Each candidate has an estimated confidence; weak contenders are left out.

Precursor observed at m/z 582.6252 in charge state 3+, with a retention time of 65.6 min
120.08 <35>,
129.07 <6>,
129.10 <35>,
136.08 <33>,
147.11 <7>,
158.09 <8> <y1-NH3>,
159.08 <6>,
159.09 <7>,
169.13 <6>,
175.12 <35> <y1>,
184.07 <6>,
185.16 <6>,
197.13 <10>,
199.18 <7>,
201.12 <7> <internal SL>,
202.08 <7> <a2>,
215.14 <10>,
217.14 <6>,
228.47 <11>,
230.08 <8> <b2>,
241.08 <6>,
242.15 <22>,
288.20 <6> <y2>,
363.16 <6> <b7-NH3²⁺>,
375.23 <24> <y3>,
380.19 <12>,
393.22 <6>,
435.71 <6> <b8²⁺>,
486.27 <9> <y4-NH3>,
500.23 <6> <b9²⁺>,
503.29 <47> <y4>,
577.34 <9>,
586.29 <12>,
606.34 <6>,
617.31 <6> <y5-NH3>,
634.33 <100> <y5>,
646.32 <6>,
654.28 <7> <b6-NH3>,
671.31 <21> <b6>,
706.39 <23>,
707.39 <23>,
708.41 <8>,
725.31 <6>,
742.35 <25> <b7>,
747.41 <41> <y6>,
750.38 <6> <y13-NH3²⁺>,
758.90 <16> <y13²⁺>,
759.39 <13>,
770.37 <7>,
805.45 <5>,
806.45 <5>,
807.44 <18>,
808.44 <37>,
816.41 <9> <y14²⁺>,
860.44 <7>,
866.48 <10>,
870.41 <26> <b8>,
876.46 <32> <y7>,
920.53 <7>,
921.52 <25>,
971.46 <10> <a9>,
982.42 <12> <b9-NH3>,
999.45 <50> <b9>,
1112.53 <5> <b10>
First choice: NDGRIDAQEIMQSLR (prob. 0.99)
PTMs: none
Error: +0.7 ppm
Intensity explained: 54%
Bonds covered: 11 of 14
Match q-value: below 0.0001
From protein: Mitochondrial adenyl nucleotide antiporter SLC25A25 (SLC25A25, Q6KCM7)
Position in protein: 94-108
Taxon: Homo sapiens
Precursor neutral mass: 1744.854 Da
Probably co-isolated: GAILTTMLVSR, 2+, precursor 581.34. Ions: b2 129.07, b3 242.15, y6 706.39, y7 807.44, y8 920.53

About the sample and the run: The material is from Homo sapiens. Pull-down of endogenously NeonGreen-tagged DNA polymerase theta (Polθ) from nuclear extracts of HEK-293T knock-in cells to identify its binding partners, compared with the same beads incubated in extracts of untagged parental HEK cells. The study addresses how Polθ repairs DNA double-strand breaks in mitosis and interacts with homologous recombination proteins; three independent experiments were analysed. Protease used: trypsin. Fragmentation was carried out by HCD, with Orbitrap Exploris 480 as the instrument.